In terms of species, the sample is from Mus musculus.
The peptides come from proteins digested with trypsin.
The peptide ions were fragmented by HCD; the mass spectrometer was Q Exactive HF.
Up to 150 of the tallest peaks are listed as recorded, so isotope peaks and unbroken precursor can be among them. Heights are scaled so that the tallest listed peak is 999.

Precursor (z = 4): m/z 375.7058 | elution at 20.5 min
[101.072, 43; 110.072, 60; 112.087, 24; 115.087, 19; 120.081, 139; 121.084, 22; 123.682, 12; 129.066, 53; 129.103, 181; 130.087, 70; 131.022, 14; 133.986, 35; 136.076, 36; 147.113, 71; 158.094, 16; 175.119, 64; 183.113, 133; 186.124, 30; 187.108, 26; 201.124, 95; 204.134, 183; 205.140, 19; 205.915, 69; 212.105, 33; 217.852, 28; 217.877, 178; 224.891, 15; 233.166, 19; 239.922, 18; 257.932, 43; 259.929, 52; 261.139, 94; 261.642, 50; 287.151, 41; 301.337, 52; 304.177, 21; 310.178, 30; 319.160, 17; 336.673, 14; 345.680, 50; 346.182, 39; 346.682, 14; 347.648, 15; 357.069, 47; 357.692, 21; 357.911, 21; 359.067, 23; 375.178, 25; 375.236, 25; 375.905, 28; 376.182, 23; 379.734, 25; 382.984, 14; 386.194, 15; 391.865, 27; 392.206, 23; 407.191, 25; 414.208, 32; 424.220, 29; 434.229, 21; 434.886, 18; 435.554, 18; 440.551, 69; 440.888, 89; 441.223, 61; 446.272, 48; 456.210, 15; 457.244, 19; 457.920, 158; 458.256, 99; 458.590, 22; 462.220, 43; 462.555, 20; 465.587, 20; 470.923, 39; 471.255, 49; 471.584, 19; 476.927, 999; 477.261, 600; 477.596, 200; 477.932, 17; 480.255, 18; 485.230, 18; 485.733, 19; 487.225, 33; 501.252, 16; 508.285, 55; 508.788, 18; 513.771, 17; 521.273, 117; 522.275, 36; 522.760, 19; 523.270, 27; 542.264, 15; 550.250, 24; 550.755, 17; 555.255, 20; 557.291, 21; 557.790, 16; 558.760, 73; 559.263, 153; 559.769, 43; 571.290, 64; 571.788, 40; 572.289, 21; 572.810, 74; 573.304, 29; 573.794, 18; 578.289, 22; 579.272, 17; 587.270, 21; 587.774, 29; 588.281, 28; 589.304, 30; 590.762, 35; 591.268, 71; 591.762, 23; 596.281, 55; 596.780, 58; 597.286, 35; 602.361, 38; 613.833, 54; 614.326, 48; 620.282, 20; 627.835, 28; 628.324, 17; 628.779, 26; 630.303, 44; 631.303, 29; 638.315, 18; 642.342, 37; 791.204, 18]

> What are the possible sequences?
1. AGAREGAERGVSAIR (high)

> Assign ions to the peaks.
101.072 a2
112.087 imm. R-NH3
129.066 b2
158.094 y1-NH3
175.119 y1
319.160 b10+++
379.734 y7++
414.208 int GARE
446.272 y4
457.920 y13+++
458.256 y13+++ isotope
458.590 y13+++ 2nd isotope
471.255 y9-NH3++
476.927 y14+++
477.261 y14+++ isotope
477.596 y14+++ 2nd isotope
477.932 y14+++ 3rd isotope
508.285 y10++
508.788 y10++ isotope
542.264 b6
571.290 b12++
571.788 b12++ isotope
572.289 b12++ 2nd isotope
572.810 y11++
596.281 b7-NH3
597.286 b7-NH3 isotope
602.361 y6
642.342 y12-NH3++

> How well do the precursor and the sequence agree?
Theoretical m/z = 375.7064, thus error = -1.6 ppm.